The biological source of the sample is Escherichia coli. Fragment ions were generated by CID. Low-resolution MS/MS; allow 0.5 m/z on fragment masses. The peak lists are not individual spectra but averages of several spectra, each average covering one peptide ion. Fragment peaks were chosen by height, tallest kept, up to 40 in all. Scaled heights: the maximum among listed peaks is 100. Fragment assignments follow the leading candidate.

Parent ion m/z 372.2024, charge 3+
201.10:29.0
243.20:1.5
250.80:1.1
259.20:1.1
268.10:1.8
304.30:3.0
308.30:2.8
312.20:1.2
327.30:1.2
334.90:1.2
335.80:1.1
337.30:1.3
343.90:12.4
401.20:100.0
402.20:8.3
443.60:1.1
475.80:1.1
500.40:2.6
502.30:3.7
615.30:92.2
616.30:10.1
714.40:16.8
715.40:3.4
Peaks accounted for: 304.30 is y(2) +ER; 401.20 is y(3) +P; 201.10 is y(3) 2+; 500.40 is y(4) +V; 502.30 is b(4); 615.30 is b(5) +L; 308.30 is b(5) 2+; 714.40 is b(6) +V; 402.20 is y(3) 13C; 616.30 is b(5) 13C; 715.40 is b(6) 13C
Proposed peptides:
* LQMELVPER [0.99]
PTMs: none
Formula: C48H83N13O15S
Calculated monoisotopic mass: 1113.5852 Da
Matched intensity: 91%
From protein: DNA-directed RNA polymerase subunit beta (rpoB, P0A8V2)
Protein's organism: Escherichia coli
Residues whose order the peaks leave open: L1-E4, E8-R9